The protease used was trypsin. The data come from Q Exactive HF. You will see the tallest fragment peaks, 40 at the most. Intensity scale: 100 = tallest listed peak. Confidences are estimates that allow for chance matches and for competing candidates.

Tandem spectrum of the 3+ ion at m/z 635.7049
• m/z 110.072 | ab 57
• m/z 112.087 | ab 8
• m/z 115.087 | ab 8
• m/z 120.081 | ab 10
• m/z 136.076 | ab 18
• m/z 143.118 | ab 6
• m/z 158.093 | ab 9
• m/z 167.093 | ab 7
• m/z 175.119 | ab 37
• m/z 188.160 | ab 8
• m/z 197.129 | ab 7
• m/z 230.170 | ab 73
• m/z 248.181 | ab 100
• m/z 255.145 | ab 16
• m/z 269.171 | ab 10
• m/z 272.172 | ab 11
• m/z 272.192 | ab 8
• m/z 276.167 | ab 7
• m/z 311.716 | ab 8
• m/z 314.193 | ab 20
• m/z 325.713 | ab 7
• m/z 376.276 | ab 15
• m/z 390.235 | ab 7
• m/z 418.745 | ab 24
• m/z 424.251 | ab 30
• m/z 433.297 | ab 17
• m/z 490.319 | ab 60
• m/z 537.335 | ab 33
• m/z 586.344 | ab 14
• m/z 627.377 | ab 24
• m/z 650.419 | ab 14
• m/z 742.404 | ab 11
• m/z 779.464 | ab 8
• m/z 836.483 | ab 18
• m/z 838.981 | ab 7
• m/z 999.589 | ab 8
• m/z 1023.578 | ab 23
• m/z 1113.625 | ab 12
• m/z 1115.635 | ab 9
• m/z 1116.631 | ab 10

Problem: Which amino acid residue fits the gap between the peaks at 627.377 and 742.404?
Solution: The gap is 115.027, which matches aspartate (D), residue mass 115.027.

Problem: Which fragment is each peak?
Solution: 110.072: imm(H), 230.170: whole tag, 269.171: b3^2, 314.193: y4^2, 325.713: b4^2, 376.276: y1, 390.235: b5^2, 418.745: b6^2, 424.251: b2, 433.297: y2, 490.319: y3, 537.335: b3, 627.377: y4, 650.419: b4, 742.404: y5, 779.464: b5, 836.483: b6

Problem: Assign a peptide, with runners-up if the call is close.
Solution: [TMT6plex]-GHLIEGITLDHGGK[TMT6plex] - 99%

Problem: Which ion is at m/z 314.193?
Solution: What appears at m/z 314.193 is y4^2, namely the last 4 residues (HGGK), charge 2+.